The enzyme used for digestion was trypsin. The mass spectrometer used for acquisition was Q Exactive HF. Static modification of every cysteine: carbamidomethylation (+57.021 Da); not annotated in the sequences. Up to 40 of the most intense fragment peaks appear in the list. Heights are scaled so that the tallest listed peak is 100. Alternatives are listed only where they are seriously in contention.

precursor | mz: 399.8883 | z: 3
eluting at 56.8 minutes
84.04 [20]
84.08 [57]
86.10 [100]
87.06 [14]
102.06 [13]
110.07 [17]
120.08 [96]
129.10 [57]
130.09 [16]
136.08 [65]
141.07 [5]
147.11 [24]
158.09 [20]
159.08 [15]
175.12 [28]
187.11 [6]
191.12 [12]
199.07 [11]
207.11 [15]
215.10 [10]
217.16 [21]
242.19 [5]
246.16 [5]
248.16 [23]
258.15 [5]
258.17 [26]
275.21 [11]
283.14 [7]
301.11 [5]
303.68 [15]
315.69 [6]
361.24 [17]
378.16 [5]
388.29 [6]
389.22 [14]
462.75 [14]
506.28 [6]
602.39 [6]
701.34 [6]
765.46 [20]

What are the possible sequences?
* VDAFYDVLKK (high, 99%)

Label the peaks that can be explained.
147.11,y1
275.21,y2
388.29,y3
602.39,y5
765.46,y6
215.10,b2
129.10,y1-H2O
130.09,y1-NH3
187.11,a2
258.15,a3
242.19,internal LK
378.16,internal YDV
84.08,imm. K-NH3
86.10,imm. L/I
120.08,imm. F
136.08,imm. Y